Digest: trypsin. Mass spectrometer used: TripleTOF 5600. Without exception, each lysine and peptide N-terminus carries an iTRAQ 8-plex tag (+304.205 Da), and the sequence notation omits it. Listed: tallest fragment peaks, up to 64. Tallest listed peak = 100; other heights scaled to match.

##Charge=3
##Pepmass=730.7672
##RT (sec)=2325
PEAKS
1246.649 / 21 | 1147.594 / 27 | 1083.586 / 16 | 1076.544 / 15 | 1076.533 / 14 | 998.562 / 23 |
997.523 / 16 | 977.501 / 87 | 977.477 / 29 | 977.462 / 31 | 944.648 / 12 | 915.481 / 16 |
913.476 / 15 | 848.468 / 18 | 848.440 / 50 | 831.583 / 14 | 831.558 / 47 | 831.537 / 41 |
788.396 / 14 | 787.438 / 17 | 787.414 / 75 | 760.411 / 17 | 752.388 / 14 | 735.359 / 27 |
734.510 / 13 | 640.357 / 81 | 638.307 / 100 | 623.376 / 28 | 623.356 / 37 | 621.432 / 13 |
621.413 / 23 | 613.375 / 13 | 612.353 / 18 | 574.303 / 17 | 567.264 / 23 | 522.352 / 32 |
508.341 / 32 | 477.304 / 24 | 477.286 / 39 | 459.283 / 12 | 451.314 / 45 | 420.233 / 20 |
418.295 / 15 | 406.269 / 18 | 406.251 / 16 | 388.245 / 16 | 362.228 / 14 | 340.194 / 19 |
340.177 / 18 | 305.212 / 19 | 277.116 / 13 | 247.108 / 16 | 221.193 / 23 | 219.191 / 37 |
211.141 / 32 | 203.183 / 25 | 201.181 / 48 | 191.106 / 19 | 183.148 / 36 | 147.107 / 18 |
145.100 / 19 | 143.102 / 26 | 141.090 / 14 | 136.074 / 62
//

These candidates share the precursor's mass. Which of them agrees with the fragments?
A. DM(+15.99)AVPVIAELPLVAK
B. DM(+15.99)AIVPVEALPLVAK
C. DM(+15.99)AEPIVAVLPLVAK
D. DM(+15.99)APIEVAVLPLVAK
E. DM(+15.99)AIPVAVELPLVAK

Final answer: D, DM(+15.99)APIEVAVLPLVAK.

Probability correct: 0.99
Interpreted peaks: cleaved tag 305.212; b1 420.233; y1 451.314; y2 522.352; b2 567.264; y3 621.432; b3 638.307; y4 734.510; b4 735.359; y5 831.558; b5 848.440; y6 944.648; b6 977.501; b7 1076.544; b8-CH4SO 1083.586; b8 1147.594; b9 1246.649